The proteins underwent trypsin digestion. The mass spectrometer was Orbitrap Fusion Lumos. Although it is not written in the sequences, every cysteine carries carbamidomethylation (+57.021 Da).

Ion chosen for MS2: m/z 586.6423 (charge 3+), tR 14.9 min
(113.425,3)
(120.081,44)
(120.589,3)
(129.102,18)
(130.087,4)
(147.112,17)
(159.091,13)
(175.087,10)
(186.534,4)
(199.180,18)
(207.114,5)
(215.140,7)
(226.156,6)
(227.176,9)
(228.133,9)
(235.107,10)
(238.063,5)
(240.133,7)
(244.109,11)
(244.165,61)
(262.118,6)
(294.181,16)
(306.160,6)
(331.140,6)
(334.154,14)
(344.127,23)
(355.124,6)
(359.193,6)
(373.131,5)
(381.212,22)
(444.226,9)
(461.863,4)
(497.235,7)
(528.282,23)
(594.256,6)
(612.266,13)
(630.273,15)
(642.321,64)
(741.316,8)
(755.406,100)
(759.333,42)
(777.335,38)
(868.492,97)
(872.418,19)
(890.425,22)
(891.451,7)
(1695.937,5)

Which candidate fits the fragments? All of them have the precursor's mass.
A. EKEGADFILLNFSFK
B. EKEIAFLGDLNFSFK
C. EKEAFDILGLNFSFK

Answer A: EKEGADFILLNFSFK.

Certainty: 99%
Assigned peaks: 120.081 is imm(F); 129.102 is y(1)-H2O; 130.087 is y(1)-NH3; 147.112 is y(1); 199.180 is internal IL-CO; 207.114 is internal FS-CO; 227.176 is internal IL; 228.133 is internal LN; 235.107 is internal FS; 240.133 is b(2)-H2O; 262.118 is internal NF; 294.181 is y(2); 359.193 is a(3); 381.212 is y(3); 497.235 is b(5)-H2O; 528.282 is y(4); 612.266 is b(6)-H2O; 630.273 is b(6); 642.321 is y(5); 755.406 is y(6); 759.333 is b(7)-H2O; 777.335 is b(7); 868.492 is y(7); 872.418 is b(8)-H2O; 890.425 is b(8)